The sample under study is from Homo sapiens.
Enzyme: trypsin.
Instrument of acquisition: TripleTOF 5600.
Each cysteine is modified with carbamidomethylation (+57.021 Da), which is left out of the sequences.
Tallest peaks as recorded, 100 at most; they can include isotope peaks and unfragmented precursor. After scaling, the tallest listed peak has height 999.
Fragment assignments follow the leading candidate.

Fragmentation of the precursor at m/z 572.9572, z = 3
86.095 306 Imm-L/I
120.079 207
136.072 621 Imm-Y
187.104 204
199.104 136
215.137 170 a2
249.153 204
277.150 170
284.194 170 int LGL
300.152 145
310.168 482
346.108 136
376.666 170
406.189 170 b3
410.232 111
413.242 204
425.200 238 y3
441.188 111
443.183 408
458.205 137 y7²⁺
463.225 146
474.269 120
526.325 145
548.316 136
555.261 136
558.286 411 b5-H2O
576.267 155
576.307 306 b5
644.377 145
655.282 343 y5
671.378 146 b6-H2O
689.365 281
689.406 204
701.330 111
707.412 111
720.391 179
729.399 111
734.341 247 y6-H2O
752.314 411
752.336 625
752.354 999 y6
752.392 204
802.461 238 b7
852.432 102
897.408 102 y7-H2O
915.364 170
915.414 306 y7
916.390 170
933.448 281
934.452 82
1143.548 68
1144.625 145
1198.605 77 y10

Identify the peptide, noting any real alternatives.
1. ELYLGLLYPTEDYK (0.99)

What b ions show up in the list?
b3, b5 and b7.

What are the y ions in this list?
y3, y5, y6, y7 and y10.

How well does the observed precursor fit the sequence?
The computed m/z is 572.9625; the error is therefore -9.3 ppm.

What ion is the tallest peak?
The signal at m/z 752.354 is annotated y6: the last 6 residues (PTEDYK), charge 1+.